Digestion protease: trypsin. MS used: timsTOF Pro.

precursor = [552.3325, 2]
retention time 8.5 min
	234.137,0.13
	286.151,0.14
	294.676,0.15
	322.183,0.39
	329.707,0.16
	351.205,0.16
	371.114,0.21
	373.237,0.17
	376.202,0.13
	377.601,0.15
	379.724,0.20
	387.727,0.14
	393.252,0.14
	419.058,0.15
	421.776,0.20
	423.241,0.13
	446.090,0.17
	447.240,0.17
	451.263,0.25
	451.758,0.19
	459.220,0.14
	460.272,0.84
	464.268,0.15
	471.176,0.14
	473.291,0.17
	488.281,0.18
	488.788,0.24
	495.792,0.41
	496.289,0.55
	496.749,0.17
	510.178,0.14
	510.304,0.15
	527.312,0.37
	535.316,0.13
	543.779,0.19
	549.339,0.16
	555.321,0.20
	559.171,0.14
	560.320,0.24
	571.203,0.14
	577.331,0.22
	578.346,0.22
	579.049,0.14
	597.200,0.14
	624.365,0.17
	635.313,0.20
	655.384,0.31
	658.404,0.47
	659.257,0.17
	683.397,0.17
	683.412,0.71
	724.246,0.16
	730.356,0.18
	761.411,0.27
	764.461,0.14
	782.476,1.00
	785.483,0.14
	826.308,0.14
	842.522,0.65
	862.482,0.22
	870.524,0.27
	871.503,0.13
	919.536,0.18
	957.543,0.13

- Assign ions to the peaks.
  b3 322.183
y8-H2O(2+) 451.263
y8-NH3(2+) 451.758
y8(2+) 460.272
internal-AHVR 464.268
y9(2+) 495.792
y5 527.312
b5-NH3 560.320
y6 683.412
y7-H2O 764.461
y7 782.476
a8 842.522
b8 870.524
y8 919.536
b9 957.543

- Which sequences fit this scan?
    LAHVRPPVSK - 99%

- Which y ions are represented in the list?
  y5, y6, y7, y8 and y9.

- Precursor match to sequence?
  The theoretical value, m/z 552.3378, yields a relative error of -9.7 ppm.

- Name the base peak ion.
  The peak at m/z 782.476 is y7: the last 7 residues (VRPPVSK), charge 1+.

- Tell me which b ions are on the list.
  b3, b8 and b9.